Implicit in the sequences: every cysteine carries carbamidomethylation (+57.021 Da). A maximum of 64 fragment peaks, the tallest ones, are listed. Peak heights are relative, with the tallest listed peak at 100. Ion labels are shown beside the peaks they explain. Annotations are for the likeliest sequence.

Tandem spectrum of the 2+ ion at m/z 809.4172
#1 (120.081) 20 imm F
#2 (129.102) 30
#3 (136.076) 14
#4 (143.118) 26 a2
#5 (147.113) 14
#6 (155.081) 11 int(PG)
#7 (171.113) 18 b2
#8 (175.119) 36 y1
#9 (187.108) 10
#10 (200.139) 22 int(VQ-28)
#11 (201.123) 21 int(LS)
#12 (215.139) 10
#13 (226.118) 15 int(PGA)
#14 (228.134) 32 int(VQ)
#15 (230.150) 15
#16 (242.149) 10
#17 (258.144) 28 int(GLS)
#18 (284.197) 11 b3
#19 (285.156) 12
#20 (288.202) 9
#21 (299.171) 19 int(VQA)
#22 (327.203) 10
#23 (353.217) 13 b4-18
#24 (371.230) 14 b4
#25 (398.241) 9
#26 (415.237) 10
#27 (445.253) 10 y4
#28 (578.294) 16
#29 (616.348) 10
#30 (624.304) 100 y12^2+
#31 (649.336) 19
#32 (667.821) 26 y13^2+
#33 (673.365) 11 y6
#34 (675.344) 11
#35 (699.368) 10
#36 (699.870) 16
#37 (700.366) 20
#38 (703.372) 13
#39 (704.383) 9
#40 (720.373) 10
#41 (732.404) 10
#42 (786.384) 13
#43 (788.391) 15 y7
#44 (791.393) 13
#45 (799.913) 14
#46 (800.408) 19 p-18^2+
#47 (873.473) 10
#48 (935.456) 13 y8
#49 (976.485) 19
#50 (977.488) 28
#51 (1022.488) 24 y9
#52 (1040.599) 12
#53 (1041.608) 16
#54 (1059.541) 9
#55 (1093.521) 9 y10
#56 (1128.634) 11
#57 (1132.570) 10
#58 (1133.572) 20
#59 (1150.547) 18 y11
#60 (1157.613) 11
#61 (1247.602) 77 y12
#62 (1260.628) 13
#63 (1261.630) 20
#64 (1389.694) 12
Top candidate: LGLSPGASFDEVQAAR
Estimated probability: 99%
Calculated monoisotopic mass: 1616.8158 Da
Cleavages seen: 11 of 15
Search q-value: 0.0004
Observed mass: 1616.820 Da

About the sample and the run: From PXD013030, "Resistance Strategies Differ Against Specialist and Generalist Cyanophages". The sample: organism: Synechococcus; treatment: cyanophage infection. The protease here was trypsin. The instrument was Q Exactive, and the fragmentation method was HCD.